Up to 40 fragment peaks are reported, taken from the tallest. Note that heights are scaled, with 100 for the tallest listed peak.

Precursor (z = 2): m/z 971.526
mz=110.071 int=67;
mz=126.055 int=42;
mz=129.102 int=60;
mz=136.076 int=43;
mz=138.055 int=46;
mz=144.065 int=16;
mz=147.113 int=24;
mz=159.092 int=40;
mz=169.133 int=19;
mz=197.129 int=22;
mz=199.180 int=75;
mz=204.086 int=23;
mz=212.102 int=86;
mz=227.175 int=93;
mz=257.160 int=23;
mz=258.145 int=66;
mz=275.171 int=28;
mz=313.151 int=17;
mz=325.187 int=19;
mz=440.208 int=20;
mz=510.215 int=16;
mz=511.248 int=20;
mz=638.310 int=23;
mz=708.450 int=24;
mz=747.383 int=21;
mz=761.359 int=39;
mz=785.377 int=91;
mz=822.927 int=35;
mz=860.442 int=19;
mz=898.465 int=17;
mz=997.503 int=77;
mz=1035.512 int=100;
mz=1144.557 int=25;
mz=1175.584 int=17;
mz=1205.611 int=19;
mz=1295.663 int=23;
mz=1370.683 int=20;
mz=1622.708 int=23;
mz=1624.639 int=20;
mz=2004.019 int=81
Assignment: LLAPNIDAVHLFTFDQK
Probability: 99%
Modified residues: none | Calculated mass: 1941.0360 Da | Share of listed intensity explained: 55% | Bond coverage: 9 of 16 | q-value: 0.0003 | Taxon: Apis mellifera | Observed mass: 1941.037 Da
Assignments: {"147.113": "y1", "275.171": "y2", "638.310": "y5", "785.377": "y6", "898.465": "y7", "1035.512": "y8", "1205.611": "y10", "822.927": "y14++", "227.175": "b2", "129.102": "y1-H2O", "257.160": "y2-H2O", "258.145": "y2-NH3", "199.180": "a2", "212.102": "internal-PN", "325.187": "internal-PNI", "511.248": "internal-PNIDA", "110.071": "immonium H"}

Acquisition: The biological material was derived from Apis mellifera. Peptides were generated by digestion with trypsin. The instrument was Q Exactive.